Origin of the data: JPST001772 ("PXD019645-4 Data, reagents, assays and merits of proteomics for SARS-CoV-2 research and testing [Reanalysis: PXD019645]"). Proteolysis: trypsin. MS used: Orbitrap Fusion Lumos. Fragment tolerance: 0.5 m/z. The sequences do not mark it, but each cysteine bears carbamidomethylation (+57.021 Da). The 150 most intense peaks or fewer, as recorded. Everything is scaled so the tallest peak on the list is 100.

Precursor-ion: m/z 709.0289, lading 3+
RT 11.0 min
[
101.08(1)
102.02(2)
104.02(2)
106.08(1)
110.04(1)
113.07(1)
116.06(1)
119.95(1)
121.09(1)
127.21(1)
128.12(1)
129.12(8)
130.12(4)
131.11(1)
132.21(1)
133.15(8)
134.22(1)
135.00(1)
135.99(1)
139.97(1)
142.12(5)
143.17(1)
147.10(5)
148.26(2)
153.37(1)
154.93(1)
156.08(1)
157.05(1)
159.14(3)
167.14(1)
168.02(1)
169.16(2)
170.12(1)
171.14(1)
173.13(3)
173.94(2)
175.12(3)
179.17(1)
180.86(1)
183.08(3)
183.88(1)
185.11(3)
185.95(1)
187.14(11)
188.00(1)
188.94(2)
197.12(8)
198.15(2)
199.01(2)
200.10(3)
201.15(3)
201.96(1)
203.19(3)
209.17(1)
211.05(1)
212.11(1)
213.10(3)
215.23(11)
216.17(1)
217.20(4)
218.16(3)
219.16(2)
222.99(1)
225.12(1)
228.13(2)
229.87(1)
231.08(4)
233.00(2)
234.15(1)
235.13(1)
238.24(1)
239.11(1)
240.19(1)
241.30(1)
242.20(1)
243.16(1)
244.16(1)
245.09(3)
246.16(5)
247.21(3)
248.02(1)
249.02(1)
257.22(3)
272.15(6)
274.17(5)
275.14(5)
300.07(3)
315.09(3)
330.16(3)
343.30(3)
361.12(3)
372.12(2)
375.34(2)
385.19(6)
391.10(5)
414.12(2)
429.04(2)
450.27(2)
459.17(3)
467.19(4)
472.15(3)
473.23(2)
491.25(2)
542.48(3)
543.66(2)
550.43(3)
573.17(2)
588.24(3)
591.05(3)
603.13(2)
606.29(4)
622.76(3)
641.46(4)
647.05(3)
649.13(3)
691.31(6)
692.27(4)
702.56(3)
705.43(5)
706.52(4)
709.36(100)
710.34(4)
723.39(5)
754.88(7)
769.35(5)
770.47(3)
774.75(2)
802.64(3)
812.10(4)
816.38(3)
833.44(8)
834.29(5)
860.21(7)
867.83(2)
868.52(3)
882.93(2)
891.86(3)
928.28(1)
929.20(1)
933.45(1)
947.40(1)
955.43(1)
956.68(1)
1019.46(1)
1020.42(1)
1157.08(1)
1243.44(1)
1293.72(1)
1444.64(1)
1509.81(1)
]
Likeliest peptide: ITECLSELCSVQVM[+15.9949]ALKK (prob. 0.99)
Formula: C89H157N23O30S3 | Calculated mass: 2124.0629 Da | Error: +0.9 ppm | Share of listed intensity explained: 15% | Cleavages seen: 8 of 17 | Measured neutral mass: 2124.065 Da | Order not fixed by the main ion series: I1-T2, E3-L5, S6-C9, S10-Q12, A15-L16
Identified fragments:
- 215.23: b2
- 187.14: a2
- 129.12: y1-H2O
- 197.12: b2-H2O
- 754.88: y13^2
- 705.43: y6
- 275.14: y2
- 147.10: y1
- 606.29: y5
- 257.22: y2-H2O
- 459.17: y4
- 1019.46: y9
- 1020.42: y9 isotope